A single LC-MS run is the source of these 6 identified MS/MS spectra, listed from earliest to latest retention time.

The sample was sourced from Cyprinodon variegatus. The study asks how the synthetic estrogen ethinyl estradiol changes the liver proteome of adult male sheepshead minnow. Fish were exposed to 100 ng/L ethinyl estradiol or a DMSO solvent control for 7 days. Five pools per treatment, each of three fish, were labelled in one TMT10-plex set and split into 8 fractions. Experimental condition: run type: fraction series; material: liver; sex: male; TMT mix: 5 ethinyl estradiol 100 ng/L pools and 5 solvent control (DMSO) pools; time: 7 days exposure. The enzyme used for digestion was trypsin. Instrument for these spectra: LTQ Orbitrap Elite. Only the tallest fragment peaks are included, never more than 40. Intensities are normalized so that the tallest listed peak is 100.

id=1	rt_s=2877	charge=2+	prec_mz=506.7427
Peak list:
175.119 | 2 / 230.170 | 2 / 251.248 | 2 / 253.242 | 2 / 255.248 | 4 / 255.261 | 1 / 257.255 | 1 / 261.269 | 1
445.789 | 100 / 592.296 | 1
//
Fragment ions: {"175.119": "y1 +R", "592.296": "b4", "230.170": "intact tag"}
Interpretation: [+229.1629]-MSSGMDR (prob. 0.90)
Backbone bonds with an ion: 2 of 6
Organism: Cyprinodon variegatus
Order taken from the database: M1-G4, M5-D6

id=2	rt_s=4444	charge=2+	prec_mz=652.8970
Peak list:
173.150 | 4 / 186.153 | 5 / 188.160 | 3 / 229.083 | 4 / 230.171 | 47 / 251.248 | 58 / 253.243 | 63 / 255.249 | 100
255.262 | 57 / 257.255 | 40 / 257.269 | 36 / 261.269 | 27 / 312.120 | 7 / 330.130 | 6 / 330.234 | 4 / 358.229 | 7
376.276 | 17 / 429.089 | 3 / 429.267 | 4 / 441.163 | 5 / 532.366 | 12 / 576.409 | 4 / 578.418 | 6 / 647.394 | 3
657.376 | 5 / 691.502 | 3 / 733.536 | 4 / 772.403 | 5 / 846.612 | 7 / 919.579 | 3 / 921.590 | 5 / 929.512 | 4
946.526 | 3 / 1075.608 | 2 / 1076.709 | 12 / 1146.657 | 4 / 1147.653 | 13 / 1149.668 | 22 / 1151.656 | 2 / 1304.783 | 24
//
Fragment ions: {"376.276": "y1 +K[+229.1629]", "733.536": "y2 +K[+229.1629]", "846.612": "y3 +I", "1076.709": "y5 +TE", "229.083": "b2 +[+42.0106]-AD", "330.130": "b3 +T", "929.512": "b6 +EIK[+229.1629]", "312.120": "b3-H2O", "441.163": "b4-H2O", "1304.783": "prec", "230.171": "intact tag"}
Interpretation: [+42.0106]-ADTEIK[+229.1629]K[+229.1629] (prob. 0.90)
Backbone bonds with an ion: 5 of 6
Organism: Cyprinodon variegatus
Order taken from the database: A1-D2

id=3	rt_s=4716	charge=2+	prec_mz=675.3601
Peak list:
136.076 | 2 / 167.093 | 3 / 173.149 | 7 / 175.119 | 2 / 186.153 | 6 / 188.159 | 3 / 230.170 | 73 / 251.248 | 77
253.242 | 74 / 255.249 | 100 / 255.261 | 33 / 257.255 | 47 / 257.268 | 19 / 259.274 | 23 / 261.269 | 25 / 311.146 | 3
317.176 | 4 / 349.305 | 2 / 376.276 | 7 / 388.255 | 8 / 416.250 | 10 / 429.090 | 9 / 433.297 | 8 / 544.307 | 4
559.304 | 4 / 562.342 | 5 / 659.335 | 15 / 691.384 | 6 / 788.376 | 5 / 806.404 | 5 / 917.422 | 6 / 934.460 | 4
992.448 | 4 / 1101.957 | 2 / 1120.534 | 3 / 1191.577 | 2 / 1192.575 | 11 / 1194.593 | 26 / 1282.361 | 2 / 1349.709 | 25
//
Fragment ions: {"376.276": "y1 +K[+229.1629]", "433.297": "y2 +G", "562.342": "y3 +E", "691.384": "y4 +E", "806.404": "y5 +D", "934.460": "y6 +Q", "416.250": "b1 +[+229.1629]-W", "544.307": "b2 +Q", "659.335": "b3 +D", "788.376": "b4 +E", "917.422": "b5 +E", "388.255": "a1", "1349.709": "prec", "230.170": "intact tag"}
Interpretation: [+229.1629]-WQDEEGK[+229.1629] (prob. 0.90)
Backbone bonds with an ion: 6 of 6
Order taken from the database: none

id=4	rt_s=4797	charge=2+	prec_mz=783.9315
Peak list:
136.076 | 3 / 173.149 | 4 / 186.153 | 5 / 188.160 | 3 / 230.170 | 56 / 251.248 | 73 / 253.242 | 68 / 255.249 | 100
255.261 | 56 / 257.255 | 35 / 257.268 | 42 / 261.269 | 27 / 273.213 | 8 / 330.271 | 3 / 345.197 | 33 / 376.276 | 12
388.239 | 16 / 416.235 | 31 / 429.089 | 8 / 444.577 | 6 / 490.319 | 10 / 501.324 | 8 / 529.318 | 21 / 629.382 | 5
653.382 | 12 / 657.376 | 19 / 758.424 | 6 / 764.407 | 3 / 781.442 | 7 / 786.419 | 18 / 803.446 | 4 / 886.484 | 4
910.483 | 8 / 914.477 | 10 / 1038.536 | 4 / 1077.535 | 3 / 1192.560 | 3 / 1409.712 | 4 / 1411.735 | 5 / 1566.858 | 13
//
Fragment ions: {"376.276": "y1 +K[+229.1629]", "490.319": "y2 +N", "653.382": "y3 +Y", "781.442": "y4 +Q", "910.483": "y5 +E", "1038.536": "y6 +Q", "345.197": "b1 +[+229.1629]-D", "416.235": "b2 +A", "529.318": "b3 +L", "657.376": "b4 +Q", "786.419": "b5 +E", "914.477": "b6 +Q", "1077.535": "b7 +Y", "764.407": "y4-NH3", "388.239": "a2", "501.324": "a3", "629.382": "a4", "758.424": "a5", "886.484": "a6", "1566.858": "prec", "136.076": "imm(Y)", "230.170": "intact tag"}
Interpretation: [+229.1629]-DALQEQYNK[+229.1629] (prob. 0.99)
Backbone bonds with an ion: 8 of 8
Organism: Cyprinodon variegatus
Order taken from the database: none

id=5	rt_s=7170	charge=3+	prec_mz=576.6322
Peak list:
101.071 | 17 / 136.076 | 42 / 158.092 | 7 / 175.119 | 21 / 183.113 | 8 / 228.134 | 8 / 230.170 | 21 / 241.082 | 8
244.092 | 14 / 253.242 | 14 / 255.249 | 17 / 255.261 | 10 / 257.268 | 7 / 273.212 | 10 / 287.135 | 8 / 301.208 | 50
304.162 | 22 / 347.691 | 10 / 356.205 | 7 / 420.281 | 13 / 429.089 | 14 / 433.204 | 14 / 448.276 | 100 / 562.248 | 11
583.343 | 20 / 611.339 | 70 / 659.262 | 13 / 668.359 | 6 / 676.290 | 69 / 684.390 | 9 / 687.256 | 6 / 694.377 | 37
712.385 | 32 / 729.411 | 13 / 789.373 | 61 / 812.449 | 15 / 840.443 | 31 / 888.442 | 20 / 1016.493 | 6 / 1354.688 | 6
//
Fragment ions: {"175.119": "y1 +R", "304.162": "y2 +E", "433.204": "y3 +E", "562.248": "y4 +E", "676.290": "y5 +N", "789.373": "y6 +L", "888.442": "y7 +V", "1016.493": "y8 +Q", "301.208": "b1 +[+229.1629]-A", "448.276": "b2 +F", "611.339": "b3 +Y", "712.385": "b4 +T", "840.443": "b5 +Q", "158.092": "y1-NH3", "287.135": "y2-NH3", "659.262": "y5-NH3", "694.377": "b4-H2O", "273.212": "a1", "420.281": "a2", "583.343": "a3", "684.390": "a4", "812.449": "a5", "228.134": "int. QV", "244.092": "int. NE", "101.071": "imm(Q)", "136.076": "imm(Y)", "230.170": "intact tag"}
Interpretation: [+229.1629]-AFYTQVLNEEER (prob. 0.99)
Backbone bonds with an ion: 11 of 11
Organism: Cyprinodon variegatus
Order taken from the database: none

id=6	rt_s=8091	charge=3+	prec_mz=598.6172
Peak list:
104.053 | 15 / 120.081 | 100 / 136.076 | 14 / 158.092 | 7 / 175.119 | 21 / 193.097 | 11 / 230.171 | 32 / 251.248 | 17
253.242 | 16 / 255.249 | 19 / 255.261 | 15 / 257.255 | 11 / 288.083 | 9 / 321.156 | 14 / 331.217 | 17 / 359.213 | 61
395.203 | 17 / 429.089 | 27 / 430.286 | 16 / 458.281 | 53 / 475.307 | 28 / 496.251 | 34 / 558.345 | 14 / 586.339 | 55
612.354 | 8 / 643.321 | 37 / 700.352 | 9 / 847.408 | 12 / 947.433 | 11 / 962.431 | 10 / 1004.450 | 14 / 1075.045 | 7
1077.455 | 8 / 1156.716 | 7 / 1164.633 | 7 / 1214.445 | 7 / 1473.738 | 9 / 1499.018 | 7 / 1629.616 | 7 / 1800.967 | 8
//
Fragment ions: {"175.119": "y1 +R", "395.203": "y3 +GY", "496.251": "y4 +T", "643.321": "y5 +F", "847.408": "y7 +GF", "962.431": "y8 +D", "1077.455": "y9 +D", "359.213": "b1 +[+229.1629]-E", "458.281": "b2 +V", "586.339": "b3 +Q", "947.433": "b6 +MDD", "1004.450": "b7 +G", "158.092": "y1-NH3", "321.156": "y2-NH3", "700.352": "b4-NH3", "331.217": "a1", "430.286": "a2", "558.345": "a3", "288.083": "int. DDG", "104.053": "imm(M)", "120.081": "imm(F)", "136.076": "imm(Y)", "230.171": "intact tag"}
Interpretation: [+229.1629]-EVQMDDGFFTGYR (prob. 0.99)
Backbone bonds with an ion: 11 of 12
Organism: Cyprinodon variegatus
Order taken from the database: G11-Y12